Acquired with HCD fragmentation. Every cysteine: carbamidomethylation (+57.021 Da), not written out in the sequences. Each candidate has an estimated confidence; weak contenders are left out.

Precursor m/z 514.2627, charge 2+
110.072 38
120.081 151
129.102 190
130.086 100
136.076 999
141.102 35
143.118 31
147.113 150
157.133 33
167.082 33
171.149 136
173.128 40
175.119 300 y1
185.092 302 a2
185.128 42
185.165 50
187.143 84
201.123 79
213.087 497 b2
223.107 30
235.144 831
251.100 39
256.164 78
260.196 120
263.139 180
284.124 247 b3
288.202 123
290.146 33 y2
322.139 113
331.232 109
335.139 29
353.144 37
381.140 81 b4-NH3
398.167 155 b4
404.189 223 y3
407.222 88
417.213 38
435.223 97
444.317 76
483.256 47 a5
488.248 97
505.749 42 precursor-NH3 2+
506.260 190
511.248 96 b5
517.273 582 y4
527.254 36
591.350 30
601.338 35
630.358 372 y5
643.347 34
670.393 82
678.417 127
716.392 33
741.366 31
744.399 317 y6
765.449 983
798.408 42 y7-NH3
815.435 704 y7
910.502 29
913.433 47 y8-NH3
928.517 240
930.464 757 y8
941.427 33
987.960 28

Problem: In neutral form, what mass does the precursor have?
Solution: Computed: 1026.511 Da. Method: (m/z − 1.00728) × 2.

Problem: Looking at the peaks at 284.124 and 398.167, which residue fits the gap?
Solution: A residue mass of 114.043, that of asparagine (N), matches the observed gap of 114.043.

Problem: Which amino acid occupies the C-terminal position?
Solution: Arginine, i.e. R.

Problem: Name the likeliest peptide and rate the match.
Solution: PDANLLNDR (confidence 99%)

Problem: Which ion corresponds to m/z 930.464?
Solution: The identity of the m/z 930.464 peak is y8: the last 8 residues (DANLLNDR), charge 1+.

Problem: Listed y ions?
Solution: y1, y2, y3, y4, y5, y6, y7 and y8.